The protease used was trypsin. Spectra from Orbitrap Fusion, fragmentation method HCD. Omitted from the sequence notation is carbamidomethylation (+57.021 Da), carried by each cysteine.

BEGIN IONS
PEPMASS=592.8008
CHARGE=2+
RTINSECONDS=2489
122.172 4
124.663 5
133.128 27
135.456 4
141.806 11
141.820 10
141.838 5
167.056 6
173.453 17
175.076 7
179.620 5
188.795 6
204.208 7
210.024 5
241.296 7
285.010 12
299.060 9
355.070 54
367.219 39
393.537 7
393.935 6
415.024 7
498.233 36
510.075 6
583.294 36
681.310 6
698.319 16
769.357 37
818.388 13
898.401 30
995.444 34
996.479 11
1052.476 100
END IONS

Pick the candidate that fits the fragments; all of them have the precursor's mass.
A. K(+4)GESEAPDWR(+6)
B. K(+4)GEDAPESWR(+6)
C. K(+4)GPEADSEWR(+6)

C, K(+4)GPEADSEWR(+6).

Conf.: 99%
Ions assigned:
| m/z | ion |
|---|---|
| 367.219 | y2 |
| 498.233 | y8++ |
| 583.294 | y4 |
| 698.319 | y5 |
| 769.357 | y6 |
| 818.388 | b8 |
| 898.401 | y7 |
| 1052.476 | y9 |